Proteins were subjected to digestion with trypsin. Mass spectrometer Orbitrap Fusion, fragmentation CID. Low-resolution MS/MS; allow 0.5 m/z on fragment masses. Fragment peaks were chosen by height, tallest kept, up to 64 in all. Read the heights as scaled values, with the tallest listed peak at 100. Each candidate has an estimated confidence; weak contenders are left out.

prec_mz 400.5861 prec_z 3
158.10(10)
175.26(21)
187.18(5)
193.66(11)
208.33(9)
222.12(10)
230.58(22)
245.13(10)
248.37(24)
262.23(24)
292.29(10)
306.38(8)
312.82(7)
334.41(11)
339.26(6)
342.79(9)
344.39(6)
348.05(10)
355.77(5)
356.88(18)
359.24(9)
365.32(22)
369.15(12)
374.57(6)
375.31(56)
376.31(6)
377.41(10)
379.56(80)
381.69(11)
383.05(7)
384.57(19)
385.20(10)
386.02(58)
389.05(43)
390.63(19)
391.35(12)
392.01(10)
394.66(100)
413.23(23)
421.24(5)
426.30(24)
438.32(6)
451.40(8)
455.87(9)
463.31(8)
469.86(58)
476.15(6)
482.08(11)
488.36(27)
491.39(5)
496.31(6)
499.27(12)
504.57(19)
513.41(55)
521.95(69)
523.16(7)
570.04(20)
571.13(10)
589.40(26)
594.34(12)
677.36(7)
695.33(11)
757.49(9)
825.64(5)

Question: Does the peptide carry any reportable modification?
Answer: Yes; a TMT 6/10/11-plex tag on the N-terminus.

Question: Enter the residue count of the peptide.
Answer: It has 9 residues.

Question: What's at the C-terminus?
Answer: Residue: arginine (R).

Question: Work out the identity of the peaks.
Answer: 175.26 (y1 +R), 262.23 (y2 +S), 375.31 (y3 +L), 488.36 (y4 +I), 589.40 (y5 +T), 757.49 (y7 +PA), 379.56 (y7++), 193.66 (b1++ +[TMT6plex]-R), 306.38 (b4++ +GPA), 356.88 (b5++ +T), 825.64 (b6 +I), 413.23 (b6++), 469.86 (b7++ +L), 513.41 (b8++ +S), 158.10 (y1-NH3), 426.30 (b2-NH3), 245.13 (y2-NH3 or y4++), 394.66 (precursor-H2O+++), 376.31 (y3 isotope)

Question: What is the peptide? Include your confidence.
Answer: [TMT6plex]-RGPATILSR (confident)

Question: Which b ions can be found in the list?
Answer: b1, b4, b5, b6, b7 and b8.

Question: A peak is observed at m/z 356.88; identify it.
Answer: m/z 356.88 is identified as b5++, representing the first 5 residues (RGPAT), charge 2+.

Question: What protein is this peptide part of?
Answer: Calponin-homology (CH) domain-containing protein (PAPYR_3192, A0ABQ8UUY8), residues 1159 to 1167.